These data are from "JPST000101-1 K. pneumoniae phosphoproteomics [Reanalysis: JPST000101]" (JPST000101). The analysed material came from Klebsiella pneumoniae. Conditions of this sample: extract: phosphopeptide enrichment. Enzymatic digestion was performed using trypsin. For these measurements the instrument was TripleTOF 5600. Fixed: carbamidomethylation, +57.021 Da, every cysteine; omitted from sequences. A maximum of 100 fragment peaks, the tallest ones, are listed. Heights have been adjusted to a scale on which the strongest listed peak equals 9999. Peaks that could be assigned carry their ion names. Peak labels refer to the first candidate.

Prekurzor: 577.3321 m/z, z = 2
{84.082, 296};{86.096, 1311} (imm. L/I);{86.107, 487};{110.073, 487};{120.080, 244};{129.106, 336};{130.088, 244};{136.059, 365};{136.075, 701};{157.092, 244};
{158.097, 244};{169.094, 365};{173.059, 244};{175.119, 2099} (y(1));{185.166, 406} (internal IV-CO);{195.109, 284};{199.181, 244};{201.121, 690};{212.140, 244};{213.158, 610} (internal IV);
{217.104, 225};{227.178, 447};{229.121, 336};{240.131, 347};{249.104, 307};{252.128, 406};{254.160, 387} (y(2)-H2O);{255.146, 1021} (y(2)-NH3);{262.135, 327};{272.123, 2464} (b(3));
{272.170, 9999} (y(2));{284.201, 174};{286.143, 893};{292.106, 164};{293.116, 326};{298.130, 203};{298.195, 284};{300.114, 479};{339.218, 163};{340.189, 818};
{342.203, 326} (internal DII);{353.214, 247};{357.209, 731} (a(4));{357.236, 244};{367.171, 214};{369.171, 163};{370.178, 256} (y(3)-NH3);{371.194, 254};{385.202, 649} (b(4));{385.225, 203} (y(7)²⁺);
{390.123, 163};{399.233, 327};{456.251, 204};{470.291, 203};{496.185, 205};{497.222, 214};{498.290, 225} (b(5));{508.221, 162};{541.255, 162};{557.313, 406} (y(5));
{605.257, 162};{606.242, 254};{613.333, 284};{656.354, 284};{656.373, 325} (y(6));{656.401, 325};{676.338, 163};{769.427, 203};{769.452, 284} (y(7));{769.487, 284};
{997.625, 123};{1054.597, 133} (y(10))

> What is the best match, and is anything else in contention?
* VGDIIVAVDPR: very strong, 99%

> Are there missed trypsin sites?
No missed sites.